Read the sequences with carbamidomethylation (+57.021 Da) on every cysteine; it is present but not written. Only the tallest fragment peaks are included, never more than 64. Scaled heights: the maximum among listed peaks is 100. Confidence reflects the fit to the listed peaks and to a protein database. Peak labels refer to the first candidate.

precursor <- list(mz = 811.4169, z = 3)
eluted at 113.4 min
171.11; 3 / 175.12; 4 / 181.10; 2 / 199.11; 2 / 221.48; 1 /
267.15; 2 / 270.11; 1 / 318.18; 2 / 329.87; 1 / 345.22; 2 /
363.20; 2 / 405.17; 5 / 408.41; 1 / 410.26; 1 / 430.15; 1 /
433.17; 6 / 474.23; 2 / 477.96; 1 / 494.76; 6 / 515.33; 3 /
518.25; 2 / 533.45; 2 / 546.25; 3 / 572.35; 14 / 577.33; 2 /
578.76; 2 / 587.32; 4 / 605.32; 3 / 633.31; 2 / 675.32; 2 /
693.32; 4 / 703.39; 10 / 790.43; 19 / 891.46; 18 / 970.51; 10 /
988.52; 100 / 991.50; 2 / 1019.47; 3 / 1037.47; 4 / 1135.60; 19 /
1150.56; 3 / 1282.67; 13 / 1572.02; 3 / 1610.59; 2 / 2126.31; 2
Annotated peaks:
175.12,y1 +R
345.22,y3 +GL
515.33,y5 +GL
572.35,y6 +G
703.39,y7 +M
790.43,y8 +S
891.46,y9 +T
988.52,y10 +P
494.76,y10 2+
1135.60,y11 +F
1282.67,y12 +F
318.18,b3 +FGI
605.32,b6 +SSI
1150.56,b11
970.51,y10-H2O
633.31,y12-NH3 2+
474.23,b5-H2O
587.32,b6-H2O
1019.47,b10-H2O
171.11,internal GI
181.10,internal PT-H2O
199.11,internal PT
270.11,internal PDG
433.17,internal PDGY
546.25,internal PDGYL
693.32,internal PDGYLF
Top candidate: FGISSIPDGYLFFPTSMGGLGLR
Probability correct: 0.99
Chemical formula: C114H170N26O31S | Matched intensity: 87% | Species: Sordaria macrospora | Residues the ladder does not order: F1-I3, S4-I6, P7-L11, G19-L20, G21-L22

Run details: Biological source: Sordaria macrospora. Sample conditions: strain: R19027 (wild type); genotype: wild type; genome: PRJNA391581; material: mycelium; time: 7 days; medium: BMM liquid medium; method: trypsin digestion, pH 8. Cleavage enzyme: trypsin.